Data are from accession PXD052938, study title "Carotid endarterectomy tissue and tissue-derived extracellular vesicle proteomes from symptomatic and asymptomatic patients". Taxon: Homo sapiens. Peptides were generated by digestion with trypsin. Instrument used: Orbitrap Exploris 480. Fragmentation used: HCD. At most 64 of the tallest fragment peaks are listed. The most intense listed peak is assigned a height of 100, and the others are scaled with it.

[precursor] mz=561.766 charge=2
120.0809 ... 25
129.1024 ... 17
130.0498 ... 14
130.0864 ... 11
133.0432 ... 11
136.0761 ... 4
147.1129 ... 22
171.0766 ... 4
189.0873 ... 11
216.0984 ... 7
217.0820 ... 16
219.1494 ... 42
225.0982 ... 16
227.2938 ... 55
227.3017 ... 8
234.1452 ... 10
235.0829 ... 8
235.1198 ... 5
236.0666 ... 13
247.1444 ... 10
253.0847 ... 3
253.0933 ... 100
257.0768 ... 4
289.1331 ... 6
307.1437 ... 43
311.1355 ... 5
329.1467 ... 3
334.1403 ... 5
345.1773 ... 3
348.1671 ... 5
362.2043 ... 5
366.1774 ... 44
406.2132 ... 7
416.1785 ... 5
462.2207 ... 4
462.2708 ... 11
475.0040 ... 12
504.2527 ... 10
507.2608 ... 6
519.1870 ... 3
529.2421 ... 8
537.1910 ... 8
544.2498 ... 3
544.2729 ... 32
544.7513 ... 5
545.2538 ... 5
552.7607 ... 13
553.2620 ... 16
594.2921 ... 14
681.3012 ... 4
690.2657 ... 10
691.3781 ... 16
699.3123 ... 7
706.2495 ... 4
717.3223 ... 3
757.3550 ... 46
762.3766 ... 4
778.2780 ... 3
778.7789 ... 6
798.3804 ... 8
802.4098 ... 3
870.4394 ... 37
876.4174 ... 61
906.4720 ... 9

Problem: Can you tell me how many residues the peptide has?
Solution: Residues: 9.

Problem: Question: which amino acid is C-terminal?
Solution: K, that is, lysine.

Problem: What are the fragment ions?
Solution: y1-H2O (129.1024), y1-NH3 (130.0864), imm. C(cam) (133.0432), imm. Y (136.0761), y1 (147.1129), internal ST-H2O (171.0766), internal ST (189.0873), a2 (225.0982), b2-H2O (235.0829), b2 (253.0933), y5-NH3++ (289.1331), y2 (307.1437), b3-H2O (348.1671), b3 (366.1774), y3 (406.2132), y8++ (504.2527), y4 (507.2608), b4 (529.2421), p-H2O++ (552.7607), p-H2O++ iso1 (553.2620), y5 (594.2921), b6-H2O (699.3123), b6 (717.3223), y6 (757.3550), b7-H2O (798.3804), y7 (870.4394)

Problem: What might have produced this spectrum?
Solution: DHLYSTVC(+57.02)K
Assignment confidence: near certain, 99%

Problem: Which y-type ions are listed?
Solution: y1, y2, y3, y4, y5, y6, y7 and y8.

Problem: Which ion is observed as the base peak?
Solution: The peak at m/z 253.0933 comes from b2, that is, the first 2 residues (DH), charge 1+.